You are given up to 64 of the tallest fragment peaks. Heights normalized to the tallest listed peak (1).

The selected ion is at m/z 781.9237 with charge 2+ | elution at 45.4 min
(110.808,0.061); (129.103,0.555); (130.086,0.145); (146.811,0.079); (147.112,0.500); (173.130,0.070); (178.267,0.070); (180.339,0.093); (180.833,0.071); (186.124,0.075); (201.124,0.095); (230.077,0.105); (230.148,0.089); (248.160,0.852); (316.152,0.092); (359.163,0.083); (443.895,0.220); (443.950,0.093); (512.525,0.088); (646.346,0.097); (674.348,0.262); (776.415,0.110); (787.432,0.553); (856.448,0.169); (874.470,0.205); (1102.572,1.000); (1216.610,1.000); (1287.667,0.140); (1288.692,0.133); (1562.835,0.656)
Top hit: SRDTTILSLDNVTK - 0.99
Modified residues: none
Chemical formula: C65H115N19O25
Bonds covered: 8 of 13
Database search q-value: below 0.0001
Protein match: ABC transporter, ATP-binding protein (FUT82_04210, A0A0B7GYK8)
Order not fixed by the main ion series: S1-D3, T4-I6, L9-D10
Fragment ions:
y1	147.11
y2	248.16
y7	776.42
b3	359.16
b6	674.35
b7	787.43
b8	874.47
b10	1102.57
b11	1216.61
y1-H2O	129.10
y1-NH3	130.09
y2-H2O	230.15
b8-H2O	856.45
p	1562.84
int(LS-CO)	173.13
int(LS)	201.12
int(DN)	230.08
int(SLD)	316.15

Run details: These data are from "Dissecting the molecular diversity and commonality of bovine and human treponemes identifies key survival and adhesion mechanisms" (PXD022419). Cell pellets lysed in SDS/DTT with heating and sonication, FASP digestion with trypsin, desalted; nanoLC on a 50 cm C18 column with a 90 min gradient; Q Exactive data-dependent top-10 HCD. The sample: material: cell pellet. Digested with trypsin. Acquisition was done on Q Exactive.